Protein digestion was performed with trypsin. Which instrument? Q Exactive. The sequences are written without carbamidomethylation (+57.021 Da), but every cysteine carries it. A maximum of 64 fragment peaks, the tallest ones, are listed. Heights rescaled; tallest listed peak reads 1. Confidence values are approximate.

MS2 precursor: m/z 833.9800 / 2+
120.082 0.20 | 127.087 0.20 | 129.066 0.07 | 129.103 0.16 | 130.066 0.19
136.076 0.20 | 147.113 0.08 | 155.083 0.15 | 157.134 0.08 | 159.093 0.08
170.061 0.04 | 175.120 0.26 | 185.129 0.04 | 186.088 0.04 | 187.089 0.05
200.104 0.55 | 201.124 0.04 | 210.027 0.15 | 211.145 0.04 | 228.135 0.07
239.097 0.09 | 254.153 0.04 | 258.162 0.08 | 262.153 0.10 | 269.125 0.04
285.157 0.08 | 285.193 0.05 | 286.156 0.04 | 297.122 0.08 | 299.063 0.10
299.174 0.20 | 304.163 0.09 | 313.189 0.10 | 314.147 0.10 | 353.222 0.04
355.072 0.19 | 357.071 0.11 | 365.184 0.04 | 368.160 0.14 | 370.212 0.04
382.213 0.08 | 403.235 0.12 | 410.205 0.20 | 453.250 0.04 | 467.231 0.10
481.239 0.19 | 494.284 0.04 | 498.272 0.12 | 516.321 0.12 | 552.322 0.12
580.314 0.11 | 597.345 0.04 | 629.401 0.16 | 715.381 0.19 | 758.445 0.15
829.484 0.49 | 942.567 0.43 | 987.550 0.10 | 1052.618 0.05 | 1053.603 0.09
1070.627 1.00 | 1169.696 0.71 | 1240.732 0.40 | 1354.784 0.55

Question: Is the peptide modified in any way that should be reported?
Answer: No modification to report.

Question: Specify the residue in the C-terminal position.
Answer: That is arginine (R).

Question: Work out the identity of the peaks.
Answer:
129.066,b2
157.134,int AL-CO
175.120,y1
185.129,int AL
186.088,int NA
200.104,b3
228.135,int LN
285.157,int NAV
285.193,a4
286.156,y2-H2O
299.174,int ALN
304.163,y2
313.189,b4
370.212,int AALN
403.235,y3
410.205,b5-NH3
481.239,b6-NH3
498.272,b6
516.321,y4
580.314,b7-NH3
597.345,b7
629.401,y5
758.445,y6
829.484,y7
942.567,y8
1052.618,y9-H2O
1053.603,y9-NH3
1070.627,y9
1169.696,y10
1240.732,y11
1354.784,y12

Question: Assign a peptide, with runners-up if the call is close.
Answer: GAALNAVQIAELLVER
Probability correct: 99%
Other possibilities: none in contention

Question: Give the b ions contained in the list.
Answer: b2, b3, b4, b6 and b7.

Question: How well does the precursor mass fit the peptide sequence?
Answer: Theory gives m/z 833.9780; the error is then +2.4 ppm.

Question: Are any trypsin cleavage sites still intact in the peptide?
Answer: None.

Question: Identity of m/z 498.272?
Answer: m/z 498.272: b6, the first 6 residues (GAALNA), charge 1+.